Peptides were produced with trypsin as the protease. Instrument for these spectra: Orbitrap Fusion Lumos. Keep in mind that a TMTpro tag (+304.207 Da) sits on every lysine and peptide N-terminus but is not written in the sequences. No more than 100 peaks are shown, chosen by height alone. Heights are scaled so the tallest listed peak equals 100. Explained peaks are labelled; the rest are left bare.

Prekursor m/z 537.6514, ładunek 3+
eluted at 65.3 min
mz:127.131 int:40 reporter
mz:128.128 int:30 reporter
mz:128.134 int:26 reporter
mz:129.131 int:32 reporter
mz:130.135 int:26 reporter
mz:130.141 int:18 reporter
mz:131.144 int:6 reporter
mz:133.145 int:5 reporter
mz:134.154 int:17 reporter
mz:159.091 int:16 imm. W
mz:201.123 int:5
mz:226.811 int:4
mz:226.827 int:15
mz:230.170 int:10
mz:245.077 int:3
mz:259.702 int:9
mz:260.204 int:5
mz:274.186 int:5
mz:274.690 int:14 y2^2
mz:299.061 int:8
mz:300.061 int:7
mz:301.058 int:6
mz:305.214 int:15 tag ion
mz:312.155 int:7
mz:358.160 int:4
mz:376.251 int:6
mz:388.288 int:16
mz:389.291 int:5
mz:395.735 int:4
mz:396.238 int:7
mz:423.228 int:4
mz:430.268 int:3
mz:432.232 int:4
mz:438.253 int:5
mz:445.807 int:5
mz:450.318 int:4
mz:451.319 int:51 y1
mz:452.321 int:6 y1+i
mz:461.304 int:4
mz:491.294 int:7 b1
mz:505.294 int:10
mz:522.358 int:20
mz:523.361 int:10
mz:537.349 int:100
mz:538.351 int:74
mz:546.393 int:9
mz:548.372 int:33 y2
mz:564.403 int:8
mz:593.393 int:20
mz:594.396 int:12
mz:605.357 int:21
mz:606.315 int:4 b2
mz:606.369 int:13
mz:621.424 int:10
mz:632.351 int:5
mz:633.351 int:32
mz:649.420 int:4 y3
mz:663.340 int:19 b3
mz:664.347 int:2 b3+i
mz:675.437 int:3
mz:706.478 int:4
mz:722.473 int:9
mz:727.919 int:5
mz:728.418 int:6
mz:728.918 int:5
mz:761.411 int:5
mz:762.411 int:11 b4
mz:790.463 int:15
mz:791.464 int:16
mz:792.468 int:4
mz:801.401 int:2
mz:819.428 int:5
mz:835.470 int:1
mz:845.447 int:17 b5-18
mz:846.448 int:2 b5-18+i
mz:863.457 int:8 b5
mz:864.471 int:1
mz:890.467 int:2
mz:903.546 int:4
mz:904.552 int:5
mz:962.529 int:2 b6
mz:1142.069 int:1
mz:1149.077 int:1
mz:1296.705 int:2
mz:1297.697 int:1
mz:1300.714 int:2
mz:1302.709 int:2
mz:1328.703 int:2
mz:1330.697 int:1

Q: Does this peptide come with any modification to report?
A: Yes, record deamidation on N2.

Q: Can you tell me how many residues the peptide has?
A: 9 residues.

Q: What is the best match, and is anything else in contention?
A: {"WN(deam)GVTVTPK": "high, 99%"}

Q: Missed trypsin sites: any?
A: Zero.

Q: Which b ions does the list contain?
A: b1, b2, b3, b4, b5 and b6.

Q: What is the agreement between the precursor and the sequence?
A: Against the calculated m/z of 537.6514, the error is -0.1 ppm.

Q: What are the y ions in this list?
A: y1, y2 and y3.